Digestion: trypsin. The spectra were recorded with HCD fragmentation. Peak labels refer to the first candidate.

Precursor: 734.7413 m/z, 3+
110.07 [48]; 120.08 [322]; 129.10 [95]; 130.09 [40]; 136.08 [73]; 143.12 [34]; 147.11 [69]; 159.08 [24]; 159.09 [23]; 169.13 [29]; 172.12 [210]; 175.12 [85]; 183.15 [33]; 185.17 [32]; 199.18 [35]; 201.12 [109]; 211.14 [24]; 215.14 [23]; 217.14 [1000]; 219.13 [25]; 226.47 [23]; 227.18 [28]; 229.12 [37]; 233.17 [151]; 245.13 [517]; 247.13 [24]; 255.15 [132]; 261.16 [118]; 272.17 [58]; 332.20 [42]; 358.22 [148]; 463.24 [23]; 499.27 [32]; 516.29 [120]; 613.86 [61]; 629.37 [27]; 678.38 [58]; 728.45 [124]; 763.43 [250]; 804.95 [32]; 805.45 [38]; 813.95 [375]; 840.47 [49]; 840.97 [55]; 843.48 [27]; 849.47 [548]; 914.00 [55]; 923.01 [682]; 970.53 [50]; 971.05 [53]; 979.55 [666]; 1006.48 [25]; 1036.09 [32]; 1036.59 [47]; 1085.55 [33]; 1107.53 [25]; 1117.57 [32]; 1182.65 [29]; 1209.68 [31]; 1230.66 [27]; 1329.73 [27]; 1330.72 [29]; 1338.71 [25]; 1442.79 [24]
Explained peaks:
y1: 175.12
y2: 272.17
y4: 516.29
y5: 629.37
y6: 728.45
y7: 843.48
y10^2+: 613.86
y11^2+: 678.38
y13^2+: 763.43
y14^2+: 813.95
y15^2+: 849.47
y16^2+: 923.01
y17^2+: 979.55
y18^2+: 1036.09
b2: 245.13
b3: 358.22
y2-17: 255.15
y4-17: 499.27
y10-17: 1209.68
y11-17: 1338.71
y14-18^2+: 804.95
y15-18^2+: 840.47
y15-17^2+: 840.97
y16-18^2+: 914.00
a2: 217.14
int. TG: 159.08
int. IP-28: 183.15
int. IL-28: 199.18
int. IP: 211.14
int. IL: 227.18
int. LF-28: 233.17
int. LF: 261.16
int. LFA: 332.20
imm F: 120.08
y14-18^2+ 13C: 805.45
y18^2+ 13C: 1036.59
Peptide call: MILFATGIENIRDVIPFPR - highly likely, 85%; else MILFATGLENIRDVIPFPR - less likely, 15%
PTMs: none | Calculated mass: 2201.2031 Da | Precursor error: -0.5 ppm | Share of listed intensity explained: 83% | Observed mass: 2201.202 Da